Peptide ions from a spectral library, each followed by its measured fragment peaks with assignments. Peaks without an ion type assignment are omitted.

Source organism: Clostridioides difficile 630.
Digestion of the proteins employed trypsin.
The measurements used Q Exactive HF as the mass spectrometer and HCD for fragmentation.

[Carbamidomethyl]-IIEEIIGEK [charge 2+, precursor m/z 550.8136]
(102.055, 1%)(Imm-E) (129.103, 7%)(y1-H2O) (130.087, 3%)(y1-NH3) (143.118, 100%)(a1) (147.113, 6%)(y1)
(199.181, 3%)(int(II-CO)) (215.139, 1%)(int(IE-CO)) (227.175, 1%)(int(II)) (243.134, 6%)(int(IE)) (256.202, 35%)(a2)
(258.145, 1%)(y2-H2O) (259.092, 6%)(int(EE)) (276.157, 2%)(y2) (284.197, 3%)(b2) (333.177, 18%)(y3)
(354.167, 3%)(int(IEE-H2O)) (356.220, 1%)(int(EII)) (372.176, 12%)(int(IEE)) (413.243, 3%)(b3) (446.262, 14%)(y4)
(485.261, 4%)(int(IEEI)) (542.284, 4%)(b4) (559.345, 6%)(y5) (688.386, 9%)(y6) (799.423, 7%)(y7-H2O)
(817.431, 46%)(y7) (930.512, 23%)(y8)
Assignment confidence: fairly high

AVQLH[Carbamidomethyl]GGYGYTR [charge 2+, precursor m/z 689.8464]
(101.072, 26%)(Imm-Q) (136.076, 8%)(Imm-Y) (143.118, 26%)(a2) (158.093, 3%)(y1-NH3) (171.113, 22%)(b2)
(175.119, 13%)(y1) (252.110, 3%)(int(H[Carbamidomethyl]G)) (259.141, 4%)(y2-NH3) (276.167, 2%)(y2) (280.177, 2%)(int(LH[Carbamidomethyl]-CO))
(299.172, 45%)(b3) (308.173, 7%)(int(LH[Carbamidomethyl])) (475.220, 2%)(y8-H2O²⁺) (484.223, 70%)(y8²⁺) (496.253, 6%)(y4)
(540.764, 17%)(y9²⁺) (578.341, 14%)(a5) (595.791, 5%)(y10-H2O²⁺) (596.284, 19%)(y10-NH3²⁺) (604.794, 13%)(y10²⁺)
(606.338, 10%)(b5) (654.331, 7%)(y11²⁺) (659.319, 5%)(y5) (663.358, 2%)(b6) (680.846, 2%)(precursor-H2O²⁺)
(681.337, 6%)(precursor-NH3²⁺) (716.337, 17%)(y6) (756.335, 2%)(y7-NH3) (773.358, 100%)(y7) (940.467, 2%)(b9)
(950.414, 6%)(y8-NH3) (967.439, 73%)(y8) (1080.520, 29%)(y9) (1191.553, 2%)(y10-NH3)
Assignment confidence: fairly high

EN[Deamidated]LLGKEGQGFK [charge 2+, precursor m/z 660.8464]
(102.056, 11%)(a1) (120.081, 12%)(Imm-F) (129.103, 52%)(y1-H2O) (130.087, 31%)(y1-NH3) (147.113, 37%)(y1)
(186.124, 4%)(int(GK)) (199.181, 9%)(int(LL-CO)) (201.124, 11%)(int(N[Deamidated]L-CO)) (227.067, 15%)(b2-H2O) (227.175, 3%)(int(LL))
(229.119, 4%)(int(N[Deamidated]L)) (245.077, 12%)(b2) (294.179, 6%)(y2) (330.167, 12%)(a3) (340.151, 17%)(b3-H2O)
(351.204, 10%)(y3) (358.161, 12%)(b3) (425.725, 12%)(y8²⁺) (482.267, 27%)(y9²⁺) (536.281, 20%)(y5)
(538.810, 21%)(y10²⁺) (596.321, 9%)(y11²⁺) (647.317, 8%)(y6-H2O) (651.840, 35%)(precursor-H2O²⁺) (665.327, 26%)(y6)
(793.421, 15%)(y7) (850.443, 100%)(y8) (963.524, 54%)(y9)
Assignment confidence: high